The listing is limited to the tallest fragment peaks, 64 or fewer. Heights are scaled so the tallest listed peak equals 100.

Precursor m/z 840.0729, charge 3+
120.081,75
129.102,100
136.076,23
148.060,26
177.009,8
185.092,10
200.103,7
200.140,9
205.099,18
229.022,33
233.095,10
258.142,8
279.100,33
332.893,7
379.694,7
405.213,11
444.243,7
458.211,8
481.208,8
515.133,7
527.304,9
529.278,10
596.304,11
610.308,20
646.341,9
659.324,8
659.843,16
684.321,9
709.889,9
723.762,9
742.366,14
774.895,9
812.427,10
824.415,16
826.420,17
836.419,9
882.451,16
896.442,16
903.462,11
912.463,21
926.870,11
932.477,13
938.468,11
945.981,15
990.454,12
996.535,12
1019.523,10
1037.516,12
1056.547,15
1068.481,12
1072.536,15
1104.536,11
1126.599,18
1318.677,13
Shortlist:
1. KIKWGDAGAEYVVESTGVFTTME	probable
PTMs: none | Molecular formula: C113H172N26O37S | Calculated mass: 2517.2097 Da | Matched intensity: 35% | Bond coverage: 8 of 22 | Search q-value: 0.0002 | Protein: Glyceraldehyde-3-phosphate dehydrogenase (GAPDH, P04406) | Observed mass: 2517.197 Da | Residues the ladder does not order: K1-E10, V13-G17
Fragment annotation:
148.060	y1
279.100	y2
1056.547	b10
610.308	b11^2+
1318.677	b12
659.843	b12^2+
896.442	b17^2+
945.981	b18^2+
1019.523	b19^2+
200.103	int AGA
258.142	int TGV
405.213	int TGVF
481.208	int FTTM
120.081	F immonium
136.076	Y immonium

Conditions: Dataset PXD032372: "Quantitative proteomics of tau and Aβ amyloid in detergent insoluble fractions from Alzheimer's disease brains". The origin of the sample is Homo sapiens. Sample details: material: frontal cortex; clinical group: Alzheimer's disease. Proteolytic enzyme: Lys-N. Spectra were acquired by HCD fragmentation; the instrument was Orbitrap Eclipse.